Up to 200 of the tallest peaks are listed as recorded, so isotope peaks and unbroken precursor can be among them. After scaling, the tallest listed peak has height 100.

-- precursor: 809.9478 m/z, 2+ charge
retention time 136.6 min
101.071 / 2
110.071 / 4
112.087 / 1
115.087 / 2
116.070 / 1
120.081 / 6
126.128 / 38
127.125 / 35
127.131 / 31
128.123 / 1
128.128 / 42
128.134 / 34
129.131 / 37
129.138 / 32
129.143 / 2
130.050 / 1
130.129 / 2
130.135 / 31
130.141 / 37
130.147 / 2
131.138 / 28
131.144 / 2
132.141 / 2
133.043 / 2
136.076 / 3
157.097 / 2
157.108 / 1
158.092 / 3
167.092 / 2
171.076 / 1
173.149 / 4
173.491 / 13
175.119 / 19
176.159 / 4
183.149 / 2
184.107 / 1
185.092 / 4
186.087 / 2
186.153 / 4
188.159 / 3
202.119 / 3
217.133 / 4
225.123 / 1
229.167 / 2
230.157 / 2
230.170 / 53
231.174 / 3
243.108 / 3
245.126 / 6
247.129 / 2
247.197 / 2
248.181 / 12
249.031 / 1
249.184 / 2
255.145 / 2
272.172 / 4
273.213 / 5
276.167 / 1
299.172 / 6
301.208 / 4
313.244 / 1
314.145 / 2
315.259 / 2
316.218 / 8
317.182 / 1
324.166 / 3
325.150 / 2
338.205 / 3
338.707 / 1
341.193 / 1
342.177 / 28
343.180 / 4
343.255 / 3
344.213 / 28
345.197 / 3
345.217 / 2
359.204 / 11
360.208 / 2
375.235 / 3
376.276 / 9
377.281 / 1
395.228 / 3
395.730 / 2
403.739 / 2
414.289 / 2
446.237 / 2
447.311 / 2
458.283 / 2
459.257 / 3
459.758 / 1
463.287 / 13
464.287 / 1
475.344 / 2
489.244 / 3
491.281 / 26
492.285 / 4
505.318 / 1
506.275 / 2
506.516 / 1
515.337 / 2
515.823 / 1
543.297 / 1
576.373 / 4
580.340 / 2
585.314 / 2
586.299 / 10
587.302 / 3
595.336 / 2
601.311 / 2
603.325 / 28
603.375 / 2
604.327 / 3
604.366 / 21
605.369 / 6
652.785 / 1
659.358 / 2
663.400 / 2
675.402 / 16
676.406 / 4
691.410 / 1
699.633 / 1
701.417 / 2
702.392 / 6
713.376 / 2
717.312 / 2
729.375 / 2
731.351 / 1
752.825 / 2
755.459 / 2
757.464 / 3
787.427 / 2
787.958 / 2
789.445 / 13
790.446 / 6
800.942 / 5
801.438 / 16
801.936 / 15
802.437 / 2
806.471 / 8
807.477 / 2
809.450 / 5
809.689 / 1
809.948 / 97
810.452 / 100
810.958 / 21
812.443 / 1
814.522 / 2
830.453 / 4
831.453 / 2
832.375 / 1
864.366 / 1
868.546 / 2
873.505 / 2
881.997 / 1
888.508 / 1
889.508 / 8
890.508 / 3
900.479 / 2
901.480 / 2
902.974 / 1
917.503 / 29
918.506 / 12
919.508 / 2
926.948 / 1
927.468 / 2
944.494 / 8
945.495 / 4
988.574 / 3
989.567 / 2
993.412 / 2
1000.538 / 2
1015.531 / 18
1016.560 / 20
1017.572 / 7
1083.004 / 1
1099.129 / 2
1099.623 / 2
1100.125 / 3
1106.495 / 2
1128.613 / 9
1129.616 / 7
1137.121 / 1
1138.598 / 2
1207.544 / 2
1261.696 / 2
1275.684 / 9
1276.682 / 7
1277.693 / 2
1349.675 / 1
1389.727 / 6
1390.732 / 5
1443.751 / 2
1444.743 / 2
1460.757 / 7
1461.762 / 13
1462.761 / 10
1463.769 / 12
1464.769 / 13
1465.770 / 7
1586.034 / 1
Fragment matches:
175.119 → y1 +R
359.204 → y3 +PS
506.275 → y4 +F
603.325 → y5 +P
702.392 → y6 +V
830.453 → y7 +Q
944.494 → y8 +N
1015.531 → y9 +A
1128.613 → y10 +L
1275.684 → y11 +F
344.213 → b1 +(tmt)-N
491.281 → b2 +F
604.366 → b3 +L
675.402 → b4 +A
789.445 → b5 +N
917.503 → b6 +Q
157.108 → y1-H2O
158.092 → y1-NH3
245.126 → y2-NH3
341.193 → y3-H2O
342.177 → y3-NH3
489.244 → y4-NH3
585.314 → y5-H2O
586.299 → y5-NH3
812.443 → y7-H2O
927.468 → y8-NH3
900.479 → b6-NH3
316.218 → a1
463.287 → a2
576.373 → a3
889.508 → a6
800.942 → parent-H2O++
801.438 → parent-NH3++
809.948 → parent++
157.097 → internal PS-CO
185.092 → internal PS
186.087 → internal AN
243.108 → internal NQ
299.172 → internal LAN
314.145 → internal ANQ
446.237 → internal FLAN
101.071 → immonium Q
112.087 → immonium R-NH3
120.081 → immonium F
230.170 → cleaved tag
126.128 → tag reporter
127.125 → tag reporter
127.131 → tag reporter
128.123 → tag reporter
128.128 → tag reporter
128.134 → tag reporter
129.131 → tag reporter
129.138 → tag reporter
129.143 → tag reporter
130.129 → tag reporter
130.135 → tag reporter
130.141 → tag reporter
130.147 → tag reporter
131.138 → tag reporter
131.144 → tag reporter
132.141 → tag reporter M+1
231.174 → cleaved tag M+1
343.180 → y3-NH3 M+1
345.217 → b1 M+1
360.208 → y3 M+1
464.287 → a2 M+1
492.285 → b2 M+1
587.302 → y5-NH3 M+1
604.327 → y5 M+1
605.369 → b3 M+1
676.406 → b4 M+1
790.446 → b5 M+1
801.936 → parent-NH3++ M+1
802.437 → parent-NH3++ M+2
810.452 → parent++ M+1
810.958 → parent++ M+2
831.453 → y7 M+1
890.508 → a6 M+1
901.480 → b6-NH3 M+1
918.506 → b6 M+1
919.508 → b6 M+2
945.495 → y8 M+1
1129.616 → y10 M+1
1276.682 → y11 M+1
1277.693 → y11 M+2
Leading candidate: (tmt)-NFLANQVPFPSR, confident, 99%
PTMs: a TMT 6/10/11-plex tag on the N-terminus | Chemical formula: C72[13C]4H116N19[15N]O19 | Monoisotopic mass: 1617.8830 Da | Intensity explained: 76% | Bond coverage: 10 of 11 | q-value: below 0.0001 | Source protein: 3-hydroxyacyl-CoA dehydrogenase type-2 (HSD17B10, A0A8D1WB63) | Position in protein: 247-258 | Protein's organism: Sus scrofa | Observed mass: 1617.881 Da

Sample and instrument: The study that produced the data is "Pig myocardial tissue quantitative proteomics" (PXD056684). Source species: Sus scrofa domesticus. Recorded for this sample: strain: Large White; material: myocardial tissue. The proteins were cleaved with trypsin. Note that the data were acquired on Orbitrap Fusion with HCD fragmentation.